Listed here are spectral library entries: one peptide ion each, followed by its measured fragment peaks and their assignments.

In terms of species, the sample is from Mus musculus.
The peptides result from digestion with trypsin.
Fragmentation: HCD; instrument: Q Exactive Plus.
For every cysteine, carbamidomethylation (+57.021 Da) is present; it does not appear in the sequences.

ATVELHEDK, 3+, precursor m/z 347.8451
MZ 770.3939 rel 8
MZ 641.3432 rel 6
MZ 622.3405 rel 28
MZ 565.3016 rel 12
MZ 531.3006 rel 5
MZ 528.2405 rel 10 annotation y4+
MZ 522.3066 rel 4
MZ 496.2480 rel 31
MZ 437.2143 rel 4
MZ 435.2744 rel 5
MZ 434.2604 rel 18
MZ 432.2449 rel 11
MZ 402.2335 rel 21
MZ 391.1901 rel 5 annotation y3+
MZ 380.1916 rel 7 annotation internal ELH
MZ 373.1782 rel 4 annotation y3-H2O+
MZ 333.1861 rel 4
MZ 305.1819 rel 7
MZ 294.1508 rel 6
MZ 267.1090 rel 6
MZ 265.1540 rel 30
MZ 262.1382 rel 4 annotation y2+
MZ 260.1967 rel 9
MZ 251.1494 rel 5
MZ 229.1160 rel 5
MZ 220.1329 rel 4
MZ 215.1375 rel 4
MZ 201.6209 rel 4
MZ 201.1228 rel 23
MZ 200.1835 rel 5
MZ 183.1122 rel 8
MZ 175.1186 rel 24
MZ 173.1281 rel 100
MZ 173.0928 rel 8 annotation b2+
MZ 171.1122 rel 4
MZ 167.0925 rel 8
MZ 158.0916 rel 4
MZ 155.0811 rel 6 annotation b2-H2O+
MZ 152.0697 rel 9
MZ 152.0565 rel 56
MZ 147.1124 rel 47 annotation y1+
MZ 145.0968 rel 18 annotation a2+
MZ 143.1178 rel 8
MZ 143.0808 rel 4
MZ 136.0747 rel 17
MZ 136.0609 rel 41
MZ 130.0860 rel 22 annotation y1-NH3+
MZ 129.1021 rel 34 annotation y1-H2O+
MZ 129.0657 rel 15
MZ 127.0864 rel 11
MZ 120.0807 rel 24
MZ 115.0865 rel 6
MZ 113.0710 rel 6
MZ 110.0713 rel 28 annotation imm(H)
MZ 104.0530 rel 26
MZ 102.0550 rel 6 annotation imm(E)
MZ 101.0711 rel 16
MZ 100.0759 rel 11
MZ 87.0546 rel 5
MZ 86.1014 rel 6
MZ 86.0957 rel 77 annotation imm(L/I)
MZ 84.0801 rel 32 annotation imm(K-NH3)
MZ 84.0437 rel 11 annotation imm(E-H2O)
MZ 74.0594 rel 12 annotation y1++
Confidence: 0.95

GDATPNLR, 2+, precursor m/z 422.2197
MZ 731.4167 rel 6
MZ 697.3124 rel 4
MZ 671.3812 rel 4 annotation y6+
MZ 660.3833 rel 7
MZ 600.3449 rel 5 annotation y5+
MZ 592.2924 rel 5
MZ 580.2557 rel 7
MZ 579.2525 rel 6
MZ 562.2851 rel 5
MZ 545.2903 rel 5
MZ 499.2968 rel 32 annotation y4+
MZ 482.2269 rel 5
MZ 365.6729 rel 4
MZ 365.1787 rel 13
MZ 364.6758 rel 5
MZ 348.1876 rel 4
MZ 319.1708 rel 4
MZ 290.1447 rel 4
MZ 262.0929 rel 7
MZ 251.1493 rel 5
MZ 250.1521 rel 7 annotation y4++
MZ 244.1646 rel 4
MZ 244.0925 rel 6 annotation b3+
MZ 235.0945 rel 4
MZ 228.1334 rel 5
MZ 213.1590 rel 4
MZ 211.0086 rel 81
MZ 210.0247 rel 49
MZ 199.1436 rel 7
MZ 187.0894 rel 9
MZ 185.1643 rel 13
MZ 183.1124 rel 6
MZ 175.1185 rel 20 annotation y1+
MZ 173.0915 rel 4
MZ 173.0551 rel 6 annotation b2+
MZ 171.1487 rel 22
MZ 166.0610 rel 5
MZ 159.0915 rel 4
MZ 158.0918 rel 5 annotation y1-NH3+
MZ 157.1331 rel 10
MZ 147.1124 rel 17
MZ 145.0604 rel 3 annotation a2+
MZ 143.1175 rel 12
MZ 141.1019 rel 3
MZ 136.0754 rel 14
MZ 131.0812 rel 4
MZ 130.0860 rel 11
MZ 129.1020 rel 19
MZ 127.0499 rel 9
MZ 120.0805 rel 4
MZ 112.0869 rel 4 annotation imm(R-NH3)
MZ 110.0713 rel 22
MZ 104.0529 rel 14
MZ 102.0551 rel 5
MZ 101.0710 rel 6
MZ 88.0396 rel 5 annotation imm(D)
MZ 87.0556 rel 5 annotation imm(N)
MZ 86.0967 rel 72 annotation imm(L/I)
MZ 84.0811 rel 21
MZ 84.0447 rel 8
MZ 75.0557 rel 4
MZ 74.0605 rel 9 annotation imm(T)
MZ 72.0812 rel 100
MZ 70.0656 rel 24 annotation imm(P)
Confidence: 0.95